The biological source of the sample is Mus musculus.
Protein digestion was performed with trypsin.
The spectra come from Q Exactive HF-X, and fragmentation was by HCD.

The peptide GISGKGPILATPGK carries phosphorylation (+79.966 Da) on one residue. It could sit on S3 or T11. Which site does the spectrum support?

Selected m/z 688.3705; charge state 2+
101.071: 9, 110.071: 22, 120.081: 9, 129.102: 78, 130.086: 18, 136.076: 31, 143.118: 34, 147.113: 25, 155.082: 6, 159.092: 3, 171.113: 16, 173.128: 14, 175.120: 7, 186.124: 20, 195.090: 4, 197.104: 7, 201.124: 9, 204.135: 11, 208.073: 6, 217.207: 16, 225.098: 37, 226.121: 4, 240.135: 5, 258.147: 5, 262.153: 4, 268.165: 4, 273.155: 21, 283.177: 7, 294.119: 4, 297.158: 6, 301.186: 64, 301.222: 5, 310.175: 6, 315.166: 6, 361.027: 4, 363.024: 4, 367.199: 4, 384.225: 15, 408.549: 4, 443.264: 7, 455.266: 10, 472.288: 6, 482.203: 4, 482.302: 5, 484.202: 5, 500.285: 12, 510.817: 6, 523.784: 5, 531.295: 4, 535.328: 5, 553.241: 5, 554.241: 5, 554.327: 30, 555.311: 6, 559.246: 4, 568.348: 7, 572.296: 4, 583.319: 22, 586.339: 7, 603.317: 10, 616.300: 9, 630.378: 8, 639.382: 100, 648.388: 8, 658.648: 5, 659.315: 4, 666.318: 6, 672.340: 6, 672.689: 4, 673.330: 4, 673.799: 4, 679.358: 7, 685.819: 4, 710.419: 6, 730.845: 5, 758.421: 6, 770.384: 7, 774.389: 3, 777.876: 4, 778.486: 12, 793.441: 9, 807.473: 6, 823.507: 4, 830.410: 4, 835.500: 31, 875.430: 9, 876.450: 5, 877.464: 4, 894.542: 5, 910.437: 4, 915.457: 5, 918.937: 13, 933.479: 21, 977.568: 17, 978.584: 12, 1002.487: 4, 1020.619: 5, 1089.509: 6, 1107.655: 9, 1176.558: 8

T11 bears the modification, and the peptide is GISGKGPILAT[Phospho]PGK. b(5) at 443.264, b(6) at 500.285 and y(9) at 933.479 will fit T11 but will not fit S3.

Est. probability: 99%
Matched peaks: {"129.10": "y(1)-H2O", "130.09": "y(1)-NH3", "143.12": "a(2)", "147.11": "y(1)", "155.08": "int(GP)", "171.11": "b(2)", "173.13": "int(IS-CO)", "186.12": "y(2)-H2O", "201.12": "int(IS)", "204.14": "y(2)", "240.14": "b(3)-H2O", "258.15": "b(3)", "268.17": "int(GPI)", "273.16": "int(SGK)", "283.18": "y(3)-H2O", "297.16": "b(4)-H2O", "301.19": "y(3)", "315.17": "b(4)", "384.23": "y(4)-H3PO4", "443.26": "b(5)", "455.27": "y(5)-H3PO4", "472.29": "a(6)", "482.20": "y(4)", "482.30": "y(10)-H3PO4++", "500.29": "b(6)", "510.82": "y(11)-H3PO4++", "531.30": "y(10)++", "553.24": "y(5)", "554.33": "y(12)-H3PO4++", "568.35": "y(6)-H3PO4", "603.32": "y(12)++", "639.38": "precursor-H3PO4++", "666.32": "y(6)", "673.33": "int(PILAT[Phospho]P)", "679.36": "precursor-H2O++", "710.42": "b(8)", "778.49": "y(8)-H3PO4", "823.51": "b(9)", "835.50": "y(9)-H3PO4", "876.45": "y(8)", "894.54": "b(10)", "915.46": "y(9)-H2O", "933.48": "y(9)", "977.57": "b(11)-H3PO4", "1020.62": "y(11)-H3PO4", "1107.66": "y(12)-H3PO4"}